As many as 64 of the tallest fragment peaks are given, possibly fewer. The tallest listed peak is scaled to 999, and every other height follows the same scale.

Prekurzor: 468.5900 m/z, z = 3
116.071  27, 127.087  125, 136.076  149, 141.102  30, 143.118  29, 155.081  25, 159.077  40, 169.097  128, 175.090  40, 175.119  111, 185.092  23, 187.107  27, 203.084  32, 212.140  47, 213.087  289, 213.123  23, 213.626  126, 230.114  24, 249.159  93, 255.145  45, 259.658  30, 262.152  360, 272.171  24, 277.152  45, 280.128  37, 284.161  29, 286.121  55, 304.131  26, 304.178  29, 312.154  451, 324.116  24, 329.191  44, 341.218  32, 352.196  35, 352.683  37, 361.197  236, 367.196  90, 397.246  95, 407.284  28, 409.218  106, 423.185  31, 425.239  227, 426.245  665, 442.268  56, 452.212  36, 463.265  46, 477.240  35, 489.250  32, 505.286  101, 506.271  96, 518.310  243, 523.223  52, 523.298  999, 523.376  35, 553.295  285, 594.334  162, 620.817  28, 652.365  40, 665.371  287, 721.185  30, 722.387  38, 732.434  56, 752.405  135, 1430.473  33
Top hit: PDVLQVSAAPPGPR
Chance of being right: 0.99
Modified residues: none | Chemical formula: C62H102N18O19 | Theoretical neutral mass: 1402.7569 Da | Matched intensity: 72% | Cleavages seen: 12 of 13 | Protein: Immunoglobulin superfamily member 8 (IGSF8, Q969P0) | Taxon: Homo sapiens | Order taken from the database: P1-D2
What each peak is: 175.119 (y1), 272.171 (y2), 329.191 (y3), 426.245 (y4), 213.626 (y4 2+), 523.298 (y5), 262.152 (y5 2+), 594.334 (y6), 665.371 (y7), 752.405 (y8), 213.087 (b2), 312.154 (b3), 425.239 (b4), 553.295 (b5), 652.365 (b6), 255.145 (y2-NH3), 409.218 (y4-NH3), 506.271 (y5-NH3), 185.092 (a2), 284.161 (a3), 397.246 (a4), 127.087 (internal PG-CO), 141.102 (internal AP-CO), 155.081 (internal PG), 159.077 (internal SA), 169.097 (internal AP), 187.107 (internal VS), 230.114 (internal SAA), 341.218 (internal VLQ)

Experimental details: The sample derives from Homo sapiens. Note that fragmentation was by HCD.